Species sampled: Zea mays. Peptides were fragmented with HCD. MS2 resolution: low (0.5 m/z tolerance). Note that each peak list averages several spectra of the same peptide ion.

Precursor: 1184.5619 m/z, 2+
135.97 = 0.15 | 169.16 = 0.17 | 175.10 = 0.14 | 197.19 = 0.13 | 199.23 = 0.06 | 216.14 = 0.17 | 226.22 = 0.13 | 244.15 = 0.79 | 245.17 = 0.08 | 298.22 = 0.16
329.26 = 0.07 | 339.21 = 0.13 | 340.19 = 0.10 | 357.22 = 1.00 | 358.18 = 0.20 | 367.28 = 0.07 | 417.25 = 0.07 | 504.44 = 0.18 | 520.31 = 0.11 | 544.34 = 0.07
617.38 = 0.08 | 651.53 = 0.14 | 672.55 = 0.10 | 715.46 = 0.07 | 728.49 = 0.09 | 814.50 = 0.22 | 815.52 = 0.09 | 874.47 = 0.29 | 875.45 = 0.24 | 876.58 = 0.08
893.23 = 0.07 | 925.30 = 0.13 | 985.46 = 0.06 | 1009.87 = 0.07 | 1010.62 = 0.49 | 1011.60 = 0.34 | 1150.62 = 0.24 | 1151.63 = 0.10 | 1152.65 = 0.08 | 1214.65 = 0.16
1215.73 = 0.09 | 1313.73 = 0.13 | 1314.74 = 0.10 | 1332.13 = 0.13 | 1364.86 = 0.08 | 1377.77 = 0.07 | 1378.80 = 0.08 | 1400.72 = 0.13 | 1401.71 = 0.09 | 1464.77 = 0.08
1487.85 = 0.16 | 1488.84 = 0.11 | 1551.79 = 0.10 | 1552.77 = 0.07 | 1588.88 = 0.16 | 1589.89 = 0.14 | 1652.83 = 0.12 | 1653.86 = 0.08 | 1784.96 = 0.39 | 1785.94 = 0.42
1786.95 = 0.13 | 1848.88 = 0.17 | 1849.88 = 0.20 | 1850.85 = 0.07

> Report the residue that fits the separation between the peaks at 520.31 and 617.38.
The residue matching the gap of 97.07 is proline (P), residue mass 97.05.

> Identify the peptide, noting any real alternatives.
NELYPVTSSYGM[Oxidation]PVYFSLER (secure, 99%)

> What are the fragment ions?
{"y1": 175.10, "a2": 216.14, "b2-18": 226.22, "b2": 244.15, "a3": 329.26, "b3-18": 339.21, "b3": 357.22, "b3+i": 358.18, "y3": 417.25, "y4": 504.44, "b4": 520.31, "b5": 617.38, "y5": 651.53, "y6": 814.50, "y6+i": 815.52, "y16^2": 925.30, "y8": 1010.62, "y8+i": 1011.60, "y10": 1214.65, "y10+i": 1215.73, "y11": 1377.77, "y12": 1464.77, "y13": 1551.79, "y13+i": 1552.77, "y14": 1652.83, "y14+i": 1653.86, "y16": 1848.88, "y16+i": 1849.88}

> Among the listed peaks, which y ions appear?
y1, y3, y4, y5, y6, y8, y10, y11, y12, y13, y14 and y16.

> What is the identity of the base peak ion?
m/z 357.22 represents b3, namely the first 3 residues (NEL), charge 1+.

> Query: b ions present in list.
b2, b3, b4 and b5.